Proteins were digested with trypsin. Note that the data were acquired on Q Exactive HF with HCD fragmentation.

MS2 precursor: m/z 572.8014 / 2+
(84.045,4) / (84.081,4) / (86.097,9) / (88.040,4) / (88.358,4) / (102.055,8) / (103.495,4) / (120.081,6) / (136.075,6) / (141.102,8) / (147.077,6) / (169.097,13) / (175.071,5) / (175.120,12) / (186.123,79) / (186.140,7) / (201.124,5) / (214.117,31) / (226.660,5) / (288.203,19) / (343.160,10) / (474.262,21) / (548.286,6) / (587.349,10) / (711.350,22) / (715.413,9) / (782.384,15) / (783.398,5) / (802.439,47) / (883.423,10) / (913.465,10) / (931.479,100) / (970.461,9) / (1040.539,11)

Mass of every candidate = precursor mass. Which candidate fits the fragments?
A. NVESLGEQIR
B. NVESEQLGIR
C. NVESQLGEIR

NVESQLGEIR, option C. The number of matched b and y ions is 7 for A, 7 for B and 9 for C.

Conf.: 99%
Peaks accounted for: immonium E-H2O 84.05 | immonium L/I 86.10 | immonium E 102.06 | y1 175.12 | a2 186.12 | b2 214.12 | y2 288.20 | b3 343.16 | y4 474.26 | y5 587.35 | y6 715.41 | y7 802.44 | y8-H2O 913.47 | y8 931.48